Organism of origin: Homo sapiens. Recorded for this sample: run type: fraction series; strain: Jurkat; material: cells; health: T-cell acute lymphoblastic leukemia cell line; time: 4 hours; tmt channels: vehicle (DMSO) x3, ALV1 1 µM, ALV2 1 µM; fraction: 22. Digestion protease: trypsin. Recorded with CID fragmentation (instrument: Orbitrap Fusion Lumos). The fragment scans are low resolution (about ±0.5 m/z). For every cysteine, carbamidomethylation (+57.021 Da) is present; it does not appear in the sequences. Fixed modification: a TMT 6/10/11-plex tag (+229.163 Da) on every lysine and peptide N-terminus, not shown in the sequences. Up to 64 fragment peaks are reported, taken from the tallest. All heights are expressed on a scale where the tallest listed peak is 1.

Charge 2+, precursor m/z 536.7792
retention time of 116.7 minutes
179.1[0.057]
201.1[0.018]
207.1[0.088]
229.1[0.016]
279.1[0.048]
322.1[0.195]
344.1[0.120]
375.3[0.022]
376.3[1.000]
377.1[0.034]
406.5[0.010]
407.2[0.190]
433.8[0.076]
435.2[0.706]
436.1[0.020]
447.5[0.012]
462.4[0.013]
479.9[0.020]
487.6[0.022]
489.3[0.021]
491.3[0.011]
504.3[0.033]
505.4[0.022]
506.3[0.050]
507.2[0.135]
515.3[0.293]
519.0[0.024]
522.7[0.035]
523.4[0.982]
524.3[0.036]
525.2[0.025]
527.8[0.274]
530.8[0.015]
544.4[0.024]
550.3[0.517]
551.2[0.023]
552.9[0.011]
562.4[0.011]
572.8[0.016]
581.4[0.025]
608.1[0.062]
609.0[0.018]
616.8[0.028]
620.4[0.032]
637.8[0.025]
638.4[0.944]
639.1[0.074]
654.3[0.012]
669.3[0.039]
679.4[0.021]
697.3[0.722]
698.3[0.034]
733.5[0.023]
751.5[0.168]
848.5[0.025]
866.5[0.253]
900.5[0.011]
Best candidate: GM(ox)GFLM(ox)R
Match confidence: 80%
Measured neutral mass: 1071.544 Da
Assigned peaks:
- y(2), 322.1
- y(3), 435.2
- b(4), 638.4
- b(5), 751.5
- b(4)-H2O, 620.4
- b(5)-H2O, 733.5
- prec-H2O++, 527.8
- y(3) iso1, 436.1